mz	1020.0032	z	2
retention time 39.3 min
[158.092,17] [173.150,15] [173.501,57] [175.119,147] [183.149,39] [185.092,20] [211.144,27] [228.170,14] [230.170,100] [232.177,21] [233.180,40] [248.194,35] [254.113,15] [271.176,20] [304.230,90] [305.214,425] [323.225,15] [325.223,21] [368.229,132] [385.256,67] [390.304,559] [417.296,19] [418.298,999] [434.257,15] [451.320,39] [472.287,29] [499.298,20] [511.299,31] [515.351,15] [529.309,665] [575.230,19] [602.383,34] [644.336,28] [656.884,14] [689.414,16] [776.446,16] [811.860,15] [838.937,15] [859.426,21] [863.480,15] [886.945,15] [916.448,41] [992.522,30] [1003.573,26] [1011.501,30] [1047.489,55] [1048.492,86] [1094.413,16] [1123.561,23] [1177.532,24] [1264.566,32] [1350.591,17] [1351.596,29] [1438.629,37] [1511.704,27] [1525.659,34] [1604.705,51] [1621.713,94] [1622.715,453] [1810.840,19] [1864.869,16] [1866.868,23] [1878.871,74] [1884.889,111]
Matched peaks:
158.092 → y1-NH3+
175.119 → y1+
183.149 → PL-CO internal
185.092 → PS internal
211.144 → PL internal
271.176 → y2-NH3+
305.214 → intact tag
368.229 → y3-NH3+
385.256 → y3+
390.304 → a1+
418.298 → b1+
472.287 → y4+
511.299 → y5-H2O+
515.351 → b2+
529.309 → y5+
575.230 → PSSSSE internal
602.383 → b3+
644.336 → y6+
689.414 → b4+
776.446 → b5+
859.426 → y8+
863.480 → b6+
916.448 → y9+
992.522 → b7+
1011.501 → precursor-NH3++
1047.489 → y10+
1123.561 → b8+
1350.591 → y13+
1621.713 → y16+
Proposed peptide: (tmtpro)-LPSSSSEMGSQDGSPLR [very high, 99%]
Mods: a TMTpro tag on the N-terminus
Chemical formula: C77[13C]7H140N22[15N]2O32S
Share of listed intensity explained: 69%
Bonds covered: 14 of 16
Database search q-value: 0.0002
Protein match: Glutathione hydrolase 7 (Ggt7, Q99MZ4)
Neutral mass: 2037.992 Da

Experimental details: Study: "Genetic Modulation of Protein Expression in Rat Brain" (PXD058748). Origin (species): Rattus norvegicus. Sample details: material: whole brain. Proteins were subjected to digestion with trypsin. Instrument and fragmentation method: Orbitrap Fusion, HCD.